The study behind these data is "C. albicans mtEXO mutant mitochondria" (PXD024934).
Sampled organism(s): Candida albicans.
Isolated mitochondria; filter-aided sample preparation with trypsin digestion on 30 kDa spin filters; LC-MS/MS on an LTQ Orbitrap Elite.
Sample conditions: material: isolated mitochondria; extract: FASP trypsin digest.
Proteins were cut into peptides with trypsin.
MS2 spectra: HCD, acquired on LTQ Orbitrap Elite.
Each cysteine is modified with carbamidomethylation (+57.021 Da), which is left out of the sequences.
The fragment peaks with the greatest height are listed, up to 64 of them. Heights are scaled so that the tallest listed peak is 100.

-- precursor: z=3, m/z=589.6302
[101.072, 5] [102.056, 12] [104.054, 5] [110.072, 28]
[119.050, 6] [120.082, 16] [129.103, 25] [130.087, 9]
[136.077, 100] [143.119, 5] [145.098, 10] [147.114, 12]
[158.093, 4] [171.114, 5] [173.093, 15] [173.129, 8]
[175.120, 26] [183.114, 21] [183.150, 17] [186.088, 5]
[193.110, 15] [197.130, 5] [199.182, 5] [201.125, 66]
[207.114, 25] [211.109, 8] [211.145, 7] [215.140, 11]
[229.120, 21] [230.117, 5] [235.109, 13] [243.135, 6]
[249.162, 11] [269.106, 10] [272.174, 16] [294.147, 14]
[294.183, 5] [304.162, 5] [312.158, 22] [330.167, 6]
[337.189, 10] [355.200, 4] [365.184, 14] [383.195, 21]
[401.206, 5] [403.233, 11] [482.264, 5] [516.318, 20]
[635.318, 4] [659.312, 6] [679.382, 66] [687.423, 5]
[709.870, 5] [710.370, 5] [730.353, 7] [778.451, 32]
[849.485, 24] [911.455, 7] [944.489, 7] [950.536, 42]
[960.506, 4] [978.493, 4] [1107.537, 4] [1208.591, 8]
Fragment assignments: 147.114 = y1 +K | 635.318 = y5 | 978.493 = y8 +ETL | 1107.537 = y9 +E | 1208.591 = y10 +T | 709.870 = y12++ +PL | 235.109 = b2 +YA | 129.103 = y1-H2O | 130.087 = y1-NH3 | 207.114 = a2 | 102.056 = immonium E | 104.054 = immonium M | 136.077 = immonium Y | 710.370 = y12++ isotope
Sequences that fit:
1. YANPLTEETLNDMKK	very high, 99%
PTMs: none; Calculated mass: 1765.8557 Da; Precursor mass error: +7.4 ppm; Explained intensity: 25%; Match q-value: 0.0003; From protein: Ferrochelatase (HEM15, Q59U72); Organism: Candida albicans; Precursor neutral mass: 1765.869 Da; Residues whose order the peaks leave open: Y1-A2, P4-L5, E8-L10, N11-K14